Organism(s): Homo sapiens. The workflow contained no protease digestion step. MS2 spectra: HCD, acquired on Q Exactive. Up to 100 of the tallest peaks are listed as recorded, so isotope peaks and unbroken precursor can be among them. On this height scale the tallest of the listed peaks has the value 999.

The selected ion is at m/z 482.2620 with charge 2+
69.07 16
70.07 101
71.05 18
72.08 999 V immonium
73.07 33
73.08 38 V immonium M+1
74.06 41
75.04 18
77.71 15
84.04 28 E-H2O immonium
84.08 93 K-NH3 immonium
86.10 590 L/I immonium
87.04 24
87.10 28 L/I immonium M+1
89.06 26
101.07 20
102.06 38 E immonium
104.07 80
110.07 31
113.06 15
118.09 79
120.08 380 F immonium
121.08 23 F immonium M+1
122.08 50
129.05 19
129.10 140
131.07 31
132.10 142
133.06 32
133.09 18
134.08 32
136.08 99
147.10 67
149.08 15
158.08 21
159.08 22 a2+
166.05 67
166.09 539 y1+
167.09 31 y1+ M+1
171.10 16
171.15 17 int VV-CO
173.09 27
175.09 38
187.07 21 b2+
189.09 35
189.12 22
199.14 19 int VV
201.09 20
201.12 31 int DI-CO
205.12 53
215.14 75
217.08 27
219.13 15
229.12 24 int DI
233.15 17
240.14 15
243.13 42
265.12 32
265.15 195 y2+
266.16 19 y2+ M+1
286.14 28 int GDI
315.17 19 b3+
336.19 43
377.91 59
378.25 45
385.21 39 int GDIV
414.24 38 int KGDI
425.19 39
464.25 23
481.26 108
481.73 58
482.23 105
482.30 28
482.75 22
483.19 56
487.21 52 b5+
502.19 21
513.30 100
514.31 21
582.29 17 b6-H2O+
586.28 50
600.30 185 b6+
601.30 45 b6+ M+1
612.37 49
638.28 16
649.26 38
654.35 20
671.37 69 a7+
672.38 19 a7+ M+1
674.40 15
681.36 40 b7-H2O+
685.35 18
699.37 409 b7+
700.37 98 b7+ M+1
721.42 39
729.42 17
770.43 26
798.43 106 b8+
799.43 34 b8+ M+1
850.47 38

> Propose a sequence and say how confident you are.
GEKGDIVVF [0.99]

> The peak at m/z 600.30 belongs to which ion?
m/z 600.30 is assigned as b6+, that is, the first 6 residues (GEKGDI), charge 1+.

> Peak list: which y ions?
y1 and y2.

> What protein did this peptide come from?
Putative pre-mRNA-splicing factor ATP-dependent RNA helicase DHX32 (DHX32, Q7L7V1), residues 270 to 278.

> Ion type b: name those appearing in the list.
b2, b3, b5, b6, b7 and b8.